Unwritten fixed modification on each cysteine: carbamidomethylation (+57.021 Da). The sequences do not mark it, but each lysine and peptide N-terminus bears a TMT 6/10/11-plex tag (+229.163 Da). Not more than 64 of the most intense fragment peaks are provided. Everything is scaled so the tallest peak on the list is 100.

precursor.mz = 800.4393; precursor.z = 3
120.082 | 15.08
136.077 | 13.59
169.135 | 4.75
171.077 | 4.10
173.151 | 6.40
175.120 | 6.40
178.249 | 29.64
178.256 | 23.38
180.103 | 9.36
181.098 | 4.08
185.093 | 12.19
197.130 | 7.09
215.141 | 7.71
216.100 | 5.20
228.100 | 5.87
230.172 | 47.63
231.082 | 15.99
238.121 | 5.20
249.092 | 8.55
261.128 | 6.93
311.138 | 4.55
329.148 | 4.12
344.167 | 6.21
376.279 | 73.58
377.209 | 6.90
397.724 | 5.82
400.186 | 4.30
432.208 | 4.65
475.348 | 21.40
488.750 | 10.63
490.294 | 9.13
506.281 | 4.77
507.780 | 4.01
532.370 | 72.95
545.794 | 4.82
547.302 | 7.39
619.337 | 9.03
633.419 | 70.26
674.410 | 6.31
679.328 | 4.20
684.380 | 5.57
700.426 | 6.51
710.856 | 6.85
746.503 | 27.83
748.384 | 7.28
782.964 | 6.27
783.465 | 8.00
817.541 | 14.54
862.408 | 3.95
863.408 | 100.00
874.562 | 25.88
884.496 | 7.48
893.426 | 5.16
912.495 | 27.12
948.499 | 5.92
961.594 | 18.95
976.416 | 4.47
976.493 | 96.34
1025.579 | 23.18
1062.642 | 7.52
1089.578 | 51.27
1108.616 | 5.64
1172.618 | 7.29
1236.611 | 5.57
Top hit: M[Oxidation]IEEDILM[Oxidation]TTSGALTGVK
Assignment confidence: 99%
Lower-ranked matches: none in contention
Modifications: oxidation on M1 and oxidation on M8
Chemical formula: C97[13C]8H181N21[15N]2O35S2
Theoretical neutral mass: 2398.2741 Da
Precursor error: +9.2 ppm
Matched intensity: 75%
Bond coverage: 17 of 17
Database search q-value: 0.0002
Protein: DUF2922 domain-containing protein (Dhaf_0659, B8FVT8)
Location: 44-61
Species: Desulfitobacterium hafniense
Precursor neutral mass: 2398.296 Da
Matched peaks: 197.130 internal LT-H2O, 215.141 internal LT, 216.100 internal SGA, 230.172 cleaved tag, 231.082 internal M[Oxidation]T-H2O, 249.092 internal M[Oxidation]T, 261.128 internal LM[Oxidation], 376.279 y1, 377.209 b1, 475.348 y2, 490.294 b2, 532.370 y3, 619.337 b3, 633.419 y4, 684.380 b4-CH4SO, 746.503 y5, 748.384 b4, 817.541 y6, 863.408 b5, 874.562 y7, 912.495 b6-CH4SO, 948.499 a6, 961.594 y8, 976.493 b6, 1025.579 b7-CH4SO, 1062.642 y9, 1089.578 b7, 1172.618 b8-CH4SO, 1236.611 b8

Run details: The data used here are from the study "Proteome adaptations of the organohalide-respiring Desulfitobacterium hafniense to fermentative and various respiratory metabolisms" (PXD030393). The biological material was derived from Desulfitobacterium hafniense DCB-2. Conditions of this sample: strain: DCB-2; material: cells; extract: OFF-Gel peptide fraction; fraction: 01. Proteins were subjected to digestion with trypsin. The mass spectrometer used was Orbitrap Fusion Lumos, with HCD as the fragmentation method.